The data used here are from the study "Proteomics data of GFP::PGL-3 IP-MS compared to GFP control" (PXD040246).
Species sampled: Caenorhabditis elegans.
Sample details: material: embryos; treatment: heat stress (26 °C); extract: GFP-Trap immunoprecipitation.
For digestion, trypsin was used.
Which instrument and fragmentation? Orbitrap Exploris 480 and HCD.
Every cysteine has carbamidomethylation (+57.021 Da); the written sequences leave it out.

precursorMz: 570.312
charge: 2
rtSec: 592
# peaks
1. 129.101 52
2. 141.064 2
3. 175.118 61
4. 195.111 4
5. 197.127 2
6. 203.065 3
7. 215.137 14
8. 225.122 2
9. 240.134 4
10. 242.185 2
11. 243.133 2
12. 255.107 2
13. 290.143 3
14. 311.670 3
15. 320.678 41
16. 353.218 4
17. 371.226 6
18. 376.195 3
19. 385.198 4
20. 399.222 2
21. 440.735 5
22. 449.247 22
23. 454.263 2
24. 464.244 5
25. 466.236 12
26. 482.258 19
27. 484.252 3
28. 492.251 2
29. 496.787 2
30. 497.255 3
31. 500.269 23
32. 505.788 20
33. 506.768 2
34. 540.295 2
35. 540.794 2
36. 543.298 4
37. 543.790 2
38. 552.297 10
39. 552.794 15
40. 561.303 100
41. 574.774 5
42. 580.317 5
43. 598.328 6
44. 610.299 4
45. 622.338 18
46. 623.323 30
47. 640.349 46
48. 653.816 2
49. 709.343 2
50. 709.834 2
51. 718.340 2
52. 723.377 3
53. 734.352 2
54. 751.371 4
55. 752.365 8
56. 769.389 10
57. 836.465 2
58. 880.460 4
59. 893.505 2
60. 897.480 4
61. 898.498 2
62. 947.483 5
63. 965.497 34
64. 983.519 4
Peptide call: ELKEPPRDR (prob. 99%)
Calculated monoisotopic mass: 1138.6095 Da | Share of listed intensity explained: 77% | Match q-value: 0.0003 | Organism: Caenorhabditis elegans | Measured neutral mass: 1138.609 Da
Identified fragments:
y1: 175.118
y2: 290.143
y4: 543.298
y5: 640.349
y5^2: 320.678
y6: 769.389
y6^2: 385.198
y7: 897.480
y7^2: 449.247
y8^2: 505.788
b2: 243.133
b3: 371.226
b4: 500.269
b8: 965.497
y5-H2O: 622.338
y5-NH3: 623.323
y5-H2O^2: 311.670
y6-H2O: 751.371
y6-NH3: 752.365
y6-H2O^2: 376.195
y7-NH3: 880.460
y7-NH3^2: 440.735
y8-H2O^2: 496.787
b2-H2O: 225.122
b3-H2O: 353.218
b4-H2O: 482.258
b8-H2O: 947.483
a2: 215.137
precursor-H2O^2: 561.303
PP internal: 195.111
LK internal: 242.185
PPRD internal: 466.236